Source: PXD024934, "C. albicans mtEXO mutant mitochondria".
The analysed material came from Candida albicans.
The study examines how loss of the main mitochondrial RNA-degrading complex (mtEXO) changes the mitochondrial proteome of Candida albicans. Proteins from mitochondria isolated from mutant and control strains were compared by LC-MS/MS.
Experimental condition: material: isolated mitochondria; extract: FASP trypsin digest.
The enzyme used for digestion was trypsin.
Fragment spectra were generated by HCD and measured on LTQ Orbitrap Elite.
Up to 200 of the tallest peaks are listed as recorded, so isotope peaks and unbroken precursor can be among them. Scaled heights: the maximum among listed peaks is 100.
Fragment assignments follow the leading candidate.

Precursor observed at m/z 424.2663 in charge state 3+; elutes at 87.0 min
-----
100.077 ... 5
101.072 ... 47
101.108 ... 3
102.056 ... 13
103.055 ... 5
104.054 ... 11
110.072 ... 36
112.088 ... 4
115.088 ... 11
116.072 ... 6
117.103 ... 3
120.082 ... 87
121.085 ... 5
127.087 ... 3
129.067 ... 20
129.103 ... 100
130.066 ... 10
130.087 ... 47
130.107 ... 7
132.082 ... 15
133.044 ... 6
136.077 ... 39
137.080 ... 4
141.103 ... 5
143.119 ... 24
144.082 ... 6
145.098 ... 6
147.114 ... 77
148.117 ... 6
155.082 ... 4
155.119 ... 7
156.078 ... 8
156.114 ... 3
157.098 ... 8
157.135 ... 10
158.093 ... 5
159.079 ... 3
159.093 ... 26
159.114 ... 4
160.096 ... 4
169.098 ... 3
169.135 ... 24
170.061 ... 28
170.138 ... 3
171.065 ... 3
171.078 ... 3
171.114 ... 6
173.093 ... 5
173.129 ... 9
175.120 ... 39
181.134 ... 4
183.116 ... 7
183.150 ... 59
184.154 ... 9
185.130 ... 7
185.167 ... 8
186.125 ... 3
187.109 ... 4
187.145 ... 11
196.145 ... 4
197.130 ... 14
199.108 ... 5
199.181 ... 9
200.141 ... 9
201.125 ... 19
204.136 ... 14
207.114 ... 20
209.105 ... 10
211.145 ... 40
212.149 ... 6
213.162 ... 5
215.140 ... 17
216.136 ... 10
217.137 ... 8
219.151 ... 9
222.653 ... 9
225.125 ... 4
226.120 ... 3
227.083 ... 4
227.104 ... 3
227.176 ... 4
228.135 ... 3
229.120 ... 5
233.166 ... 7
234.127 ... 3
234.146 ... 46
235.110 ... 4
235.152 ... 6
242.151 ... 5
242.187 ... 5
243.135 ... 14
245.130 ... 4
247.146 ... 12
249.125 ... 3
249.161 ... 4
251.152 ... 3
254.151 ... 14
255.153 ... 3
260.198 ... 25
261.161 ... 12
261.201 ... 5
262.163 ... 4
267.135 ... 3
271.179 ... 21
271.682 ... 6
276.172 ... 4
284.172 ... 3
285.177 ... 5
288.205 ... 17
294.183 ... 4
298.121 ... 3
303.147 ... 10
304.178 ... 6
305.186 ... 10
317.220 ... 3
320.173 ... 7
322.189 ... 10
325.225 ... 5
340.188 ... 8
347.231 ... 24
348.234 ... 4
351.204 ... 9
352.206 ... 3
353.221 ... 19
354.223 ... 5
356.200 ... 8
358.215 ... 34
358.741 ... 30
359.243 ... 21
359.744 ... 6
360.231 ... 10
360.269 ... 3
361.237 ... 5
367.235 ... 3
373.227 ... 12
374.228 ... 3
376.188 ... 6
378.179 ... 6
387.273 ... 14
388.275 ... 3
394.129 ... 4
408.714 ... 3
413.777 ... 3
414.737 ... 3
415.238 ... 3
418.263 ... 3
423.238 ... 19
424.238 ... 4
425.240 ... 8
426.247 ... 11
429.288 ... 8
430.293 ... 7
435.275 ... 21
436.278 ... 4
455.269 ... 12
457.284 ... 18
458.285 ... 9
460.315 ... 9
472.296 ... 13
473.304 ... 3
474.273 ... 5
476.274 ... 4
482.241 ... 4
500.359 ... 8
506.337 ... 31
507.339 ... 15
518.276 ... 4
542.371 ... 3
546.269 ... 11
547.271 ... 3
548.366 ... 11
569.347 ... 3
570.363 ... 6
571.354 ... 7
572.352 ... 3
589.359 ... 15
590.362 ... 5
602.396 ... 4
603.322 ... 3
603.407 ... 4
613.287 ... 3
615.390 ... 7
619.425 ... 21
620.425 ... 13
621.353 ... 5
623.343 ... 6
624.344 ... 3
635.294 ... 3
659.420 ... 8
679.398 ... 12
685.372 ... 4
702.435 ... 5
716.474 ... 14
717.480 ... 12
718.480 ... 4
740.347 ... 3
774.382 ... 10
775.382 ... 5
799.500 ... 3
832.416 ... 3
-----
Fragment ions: 147.11 = y1 | 234.15 = y2 | 347.23 = y3 | 460.32 = y4 | 589.36 = y5 | 799.50 = y7 | 276.17 = b2 | 373.23 = b3 | 472.30 = b4 | 569.35 = b5 | 285.18 = b5++ | 129.10 = y1-H2O | 130.09 = y1-NH3 | 216.14 = y2-H2O | 571.35 = y5-H2O | 356.20 = b3-NH3 | 455.27 = b4-NH3 | 228.14 = b4-NH3++ | 418.26 = precursor-H2O+++ | 294.18 = int. PVP | 325.23 = int. KPV | 340.19 = int. PIE | 101.11 = K immonium | 102.06 = E immonium | 120.08 = F immonium | 121.09 = F immonium M+1 | 130.11 = y1-H2O M+1 | 148.12 = y1 M+1 | 235.15 = y2 M+1 | 348.23 = y3 M+1 | 374.23 = b3 M+1 | 590.36 = y5 M+1
Candidate: FKPVPIEILSK (0.99)
Elemental formula: C62H103N13O15 | Monoisotopic mass: 1269.7697 Da | Precursor error: +5.8 ppm | Intensity explained: 26% | Protein: HECT-type E3 ubiquitin transferase (CAALFM_C400500WA, A0A1D8PL41) | Residues: 550-560 | Precursor neutral mass: 1269.777 Da | Order not fixed by the main ion series: F1-K2